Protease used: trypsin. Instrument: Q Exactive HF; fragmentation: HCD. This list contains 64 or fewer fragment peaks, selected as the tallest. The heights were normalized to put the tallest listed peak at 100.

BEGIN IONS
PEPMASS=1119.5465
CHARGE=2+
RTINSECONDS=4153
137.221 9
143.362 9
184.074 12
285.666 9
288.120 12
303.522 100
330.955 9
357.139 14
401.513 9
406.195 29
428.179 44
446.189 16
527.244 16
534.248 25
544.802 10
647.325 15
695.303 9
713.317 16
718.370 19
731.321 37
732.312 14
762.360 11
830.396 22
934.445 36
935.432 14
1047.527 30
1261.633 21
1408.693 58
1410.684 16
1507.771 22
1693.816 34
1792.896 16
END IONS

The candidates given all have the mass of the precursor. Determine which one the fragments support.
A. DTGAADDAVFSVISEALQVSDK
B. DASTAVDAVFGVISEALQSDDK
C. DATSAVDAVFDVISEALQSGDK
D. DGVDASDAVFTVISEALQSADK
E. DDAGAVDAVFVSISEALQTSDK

C (DATSAVDAVFDVISEALQSGDK). In terms of matched b and y ions, the counts are 0 for A, 8 for B, 15 for C, 1 for D and 0 for E.

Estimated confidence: secure, 99%
Fragment assignments:
- b3+, 288.120
- b4-H2O+, 357.139
- y4+, 406.195
- b5-H2O+, 428.179
- b5+, 446.189
- b6-H2O+, 527.244
- y5+, 534.248
- y6+, 647.325
- b8-H2O+, 713.317
- y7+, 718.370
- b8+, 731.321
- b9+, 830.396
- y9+, 934.445
- y10+, 1047.527
- y12+, 1261.633
- y13+, 1408.693
- y14+, 1507.771
- y16+, 1693.816
- y17+, 1792.896